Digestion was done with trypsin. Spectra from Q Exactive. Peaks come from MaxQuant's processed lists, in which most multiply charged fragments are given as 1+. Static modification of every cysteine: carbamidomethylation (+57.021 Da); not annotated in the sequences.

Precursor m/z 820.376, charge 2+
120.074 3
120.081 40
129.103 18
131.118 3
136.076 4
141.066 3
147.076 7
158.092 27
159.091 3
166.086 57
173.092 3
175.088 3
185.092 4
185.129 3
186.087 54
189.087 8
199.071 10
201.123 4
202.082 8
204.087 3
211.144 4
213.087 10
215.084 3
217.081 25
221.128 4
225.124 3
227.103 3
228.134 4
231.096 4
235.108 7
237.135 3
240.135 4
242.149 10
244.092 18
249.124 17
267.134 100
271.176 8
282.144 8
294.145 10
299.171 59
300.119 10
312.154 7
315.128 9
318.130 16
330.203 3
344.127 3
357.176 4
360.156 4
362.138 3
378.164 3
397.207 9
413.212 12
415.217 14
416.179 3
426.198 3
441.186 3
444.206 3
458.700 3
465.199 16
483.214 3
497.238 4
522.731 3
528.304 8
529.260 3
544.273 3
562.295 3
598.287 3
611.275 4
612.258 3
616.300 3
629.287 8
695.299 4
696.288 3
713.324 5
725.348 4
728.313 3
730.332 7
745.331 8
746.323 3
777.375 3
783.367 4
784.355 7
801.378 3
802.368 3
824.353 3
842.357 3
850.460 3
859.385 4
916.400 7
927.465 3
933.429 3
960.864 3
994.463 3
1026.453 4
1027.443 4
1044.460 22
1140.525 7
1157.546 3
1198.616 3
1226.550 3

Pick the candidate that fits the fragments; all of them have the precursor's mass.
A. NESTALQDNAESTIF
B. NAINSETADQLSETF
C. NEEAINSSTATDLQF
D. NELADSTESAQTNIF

B. Matched b and y ions per candidate: 5 for A, 12 for B, 3 for C and 3 for D.

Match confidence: 99%
Peak labels: 120.081 immonium F, 158.092 a2, 166.086 y1, 173.092 internal TA, 185.129 internal AI, 186.087 b2, 189.087 internal SE-28, 199.071 internal SE-18, 201.123 internal LS, 202.082 internal NS, 213.087 internal ET-18, 217.081 internal SE, 228.134 internal IN, 231.096 internal ET, 242.149 internal QL, 244.092 internal DQ, 249.124 y2-18, 267.134 y2, 271.176 a3, 282.144 b3-17, 299.171 b3, 300.119 internal SET-18, 315.128 internal ADQ, 318.130 internal SET, 357.176 internal DQL, 378.164 y3-18, 413.212 b4, 416.179 internal TADQ, 444.206 internal INSE, 465.199 y4-18, 483.214 y4, 611.275 b6-18, 612.258 b6-17, 629.287 b6, 730.332 b7, 783.367 b8-18, 784.355 b8-17, 801.378 b8, 916.400 b9, 1026.453 b10-18, 1027.443 b10-17, 1044.460 b10, 1157.546 b11, 1226.550 b12-18